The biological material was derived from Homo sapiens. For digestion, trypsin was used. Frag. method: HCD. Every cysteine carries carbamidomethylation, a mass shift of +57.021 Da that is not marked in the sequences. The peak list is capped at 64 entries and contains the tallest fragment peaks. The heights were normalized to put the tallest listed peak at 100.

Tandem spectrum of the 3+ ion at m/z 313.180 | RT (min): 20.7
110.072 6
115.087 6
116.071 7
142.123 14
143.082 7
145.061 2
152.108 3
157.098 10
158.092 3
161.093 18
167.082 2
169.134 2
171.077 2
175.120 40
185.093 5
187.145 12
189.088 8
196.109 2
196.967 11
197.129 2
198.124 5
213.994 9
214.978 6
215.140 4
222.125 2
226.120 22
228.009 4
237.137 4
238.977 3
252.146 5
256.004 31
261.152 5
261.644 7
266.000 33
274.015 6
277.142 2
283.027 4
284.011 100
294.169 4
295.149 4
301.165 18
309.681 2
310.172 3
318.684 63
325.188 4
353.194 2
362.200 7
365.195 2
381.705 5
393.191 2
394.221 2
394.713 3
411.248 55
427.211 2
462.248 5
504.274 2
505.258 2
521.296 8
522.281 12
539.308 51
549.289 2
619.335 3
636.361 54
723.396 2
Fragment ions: 110.07 -> imm(H); 157.10 -> internal-SP-CO; 158.09 -> y(1)-NH3; 161.09 -> internal-TS-CO; 167.08 -> internal-SP-H2O; 171.08 -> internal-TS-H2O; 175.12 -> y(1); 185.09 -> internal-SP; 187.15 -> a(2); 189.09 -> internal-TS; 197.13 -> b(2)-H2O; 198.12 -> internal-PQ-CO; 215.14 -> b(2); 226.12 -> internal-PQ; 237.14 -> internal-VH; 261.64 -> y(4)-NH3 2+; 294.17 -> y(2)-H2O; 310.17 -> y(5)-NH3 2+; 318.68 -> y(5) 2+; 325.19 -> internal-PQV; 353.19 -> y(6)-H2O 2+; 362.20 -> y(6) 2+; 365.20 -> internal-QVH; 394.22 -> y(3)-NH3; 411.25 -> y(3); 462.25 -> internal-PQVH; 521.30 -> y(4)-H2O; 522.28 -> y(4)-NH3; 539.31 -> y(4); 619.34 -> y(5)-NH3; 636.36 -> y(5); 723.40 -> y(6)
Proposed peptide: ITSPQVHR
Reliability: 0.99
Mods: none
Chemical formula: C40H68N14O12
Monoisotopic mass: 936.5141 Da
Explained intensity: 58%
Bond coverage: 5 of 7
Protein match: Podocan (PODN, Q7Z5L7)
Location: 416-423